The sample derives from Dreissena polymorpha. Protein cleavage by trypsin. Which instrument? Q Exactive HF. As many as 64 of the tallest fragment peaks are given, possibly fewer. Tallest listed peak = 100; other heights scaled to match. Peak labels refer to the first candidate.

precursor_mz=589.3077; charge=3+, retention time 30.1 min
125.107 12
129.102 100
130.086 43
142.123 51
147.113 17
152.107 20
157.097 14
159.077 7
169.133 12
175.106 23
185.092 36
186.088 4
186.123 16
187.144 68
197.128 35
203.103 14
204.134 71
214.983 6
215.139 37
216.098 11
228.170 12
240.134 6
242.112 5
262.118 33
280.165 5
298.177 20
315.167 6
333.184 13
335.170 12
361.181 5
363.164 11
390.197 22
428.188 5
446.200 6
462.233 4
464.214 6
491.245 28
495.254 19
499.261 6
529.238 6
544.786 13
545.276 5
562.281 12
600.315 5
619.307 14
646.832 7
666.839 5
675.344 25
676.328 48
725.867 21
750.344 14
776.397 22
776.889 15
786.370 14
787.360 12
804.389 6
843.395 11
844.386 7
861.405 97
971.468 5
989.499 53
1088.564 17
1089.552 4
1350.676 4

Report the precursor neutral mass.
Evaluating 3 × (m/z − 1.00728) gives 1764.901 Da.

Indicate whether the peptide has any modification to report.
The answer is no.

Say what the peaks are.
129.102 [y1-H2O]; 130.086 [y1-NH3]; 147.113 [y1]; 159.077 [int TG]; 175.106 [int TT-CO]; 185.092 [int TT-H2O]; 186.088 [int GQ]; 186.123 [y2-H2O]; 187.144 [a2]; 197.128 [b2-H2O]; 203.103 [int TT]; 204.134 [y2]; 215.139 [b2]; 216.098 [int TGG]; 228.170 [int VK]; 262.118 [int GGF]; 298.177 [b3-H2O]; 315.167 [y3-H2O]; 363.164 [int TGGF]; 390.197 [y4]; 491.245 [y5]; 495.254 [y11++]; 544.786 [y12++]; 562.281 [y6]; 619.307 [y7]; 646.832 [y14++]; 675.344 [y15++]; 676.328 [y8]; 725.867 [y16++]; 776.397 [y17++]; 786.370 [y9-H2O]; 787.360 [y9-NH3]; 804.389 [y9]; 843.395 [y10-H2O]; 844.386 [y10-NH3]; 861.405 [y10]; 989.499 [y11]; 1088.564 [y12]

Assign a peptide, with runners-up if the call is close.
1. LTTTGGFVKGQGGATGEGK (confident, 99%)

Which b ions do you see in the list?
b2.

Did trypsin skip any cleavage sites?
Missed cleavages: 1; C-terminal to K9.

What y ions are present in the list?
y1, y2, y4, y5, y6, y7, y8, y9, y10, y11, y12, y14, y15, y16 and y17.

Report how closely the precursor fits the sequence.
The expected m/z is 589.3075, making the error +0.4 ppm.